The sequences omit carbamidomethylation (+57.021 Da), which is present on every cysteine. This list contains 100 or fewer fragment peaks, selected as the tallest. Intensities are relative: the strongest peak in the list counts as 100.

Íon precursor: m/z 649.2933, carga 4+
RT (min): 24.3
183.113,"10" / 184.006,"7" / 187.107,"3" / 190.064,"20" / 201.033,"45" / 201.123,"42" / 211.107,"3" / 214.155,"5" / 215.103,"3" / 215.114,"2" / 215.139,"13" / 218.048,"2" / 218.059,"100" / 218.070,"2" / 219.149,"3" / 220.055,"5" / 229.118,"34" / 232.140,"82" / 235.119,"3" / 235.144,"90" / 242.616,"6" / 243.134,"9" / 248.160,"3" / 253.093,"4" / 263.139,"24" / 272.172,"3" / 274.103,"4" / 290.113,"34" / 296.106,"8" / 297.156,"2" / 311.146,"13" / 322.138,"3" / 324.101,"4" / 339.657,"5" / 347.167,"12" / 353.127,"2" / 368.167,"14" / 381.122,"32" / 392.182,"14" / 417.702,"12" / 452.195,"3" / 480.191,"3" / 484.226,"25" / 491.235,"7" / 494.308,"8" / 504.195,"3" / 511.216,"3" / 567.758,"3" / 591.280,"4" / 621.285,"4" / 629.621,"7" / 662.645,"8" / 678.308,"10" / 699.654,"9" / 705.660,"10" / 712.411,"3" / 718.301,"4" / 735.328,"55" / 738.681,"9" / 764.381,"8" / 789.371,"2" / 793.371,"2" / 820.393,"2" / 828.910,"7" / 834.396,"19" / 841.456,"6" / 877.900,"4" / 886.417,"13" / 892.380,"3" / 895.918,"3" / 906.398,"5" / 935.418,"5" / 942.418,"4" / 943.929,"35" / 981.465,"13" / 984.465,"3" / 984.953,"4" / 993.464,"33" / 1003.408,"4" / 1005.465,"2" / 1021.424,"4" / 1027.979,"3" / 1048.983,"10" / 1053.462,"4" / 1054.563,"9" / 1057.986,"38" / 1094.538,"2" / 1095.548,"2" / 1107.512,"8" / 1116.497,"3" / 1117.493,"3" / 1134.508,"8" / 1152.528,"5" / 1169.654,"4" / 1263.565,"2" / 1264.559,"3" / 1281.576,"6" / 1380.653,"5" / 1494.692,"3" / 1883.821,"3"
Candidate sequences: {"GCYVEVDDENRYLFVGGHHDGR": 0.99}
Chemical formula: C111H160N34O37S; Calculated monoisotopic mass: 2593.1404 Da; Intensity explained: 76%; Bonds covered: 16 of 21; Protein match: 6-phosphogluconolactonase (pgl_2, C7GD36); Location: 88-109; Taxon: Roseburia intestinalis; Order taken from the database: G1-C2, N10-L13, G21-R22
Peak identities:
187.107: int VD-CO
190.064: a2
201.123: int VE-CO
211.107: int VE-H2O
215.103: int VD
215.114: y2-NH3
218.059: b2
229.118: int VE
232.140: y2
235.144: int YV-CO
242.616: y4++
253.093: int HD
263.139: int YV
296.106: int CY-CO
311.146: y5++
324.101: int CY
339.657: y6++
347.167: y3
353.127: a3
368.167: y7++
381.122: b3
392.182: int YVE
417.702: y8++
452.195: a4
480.191: b4
484.226: y4
491.235: y9++
591.280: y15+++
621.285: y5
629.621: y16+++
662.645: y17+++
678.308: y6
705.660: y18+++
718.301: y7-NH3
735.328: y7
738.681: y19+++
764.381: y13++
820.393: y14-NH3++
828.910: y14++
834.396: y8
877.900: y15-NH3++
886.417: y15++
935.418: y16-NH3++
943.929: y16++
981.465: y9
984.465: y17-H2O++
984.953: y17-NH3++
993.464: y17++
1048.983: y18-H2O++
1057.986: y18++
1107.512: y19++

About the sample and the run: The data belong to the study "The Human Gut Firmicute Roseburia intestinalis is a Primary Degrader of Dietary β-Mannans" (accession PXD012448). The biological material was derived from Roseburia intestinalis L1-82. Digestion: trypsin. Instrument used: Q Exactive. Fragmentation used: HCD.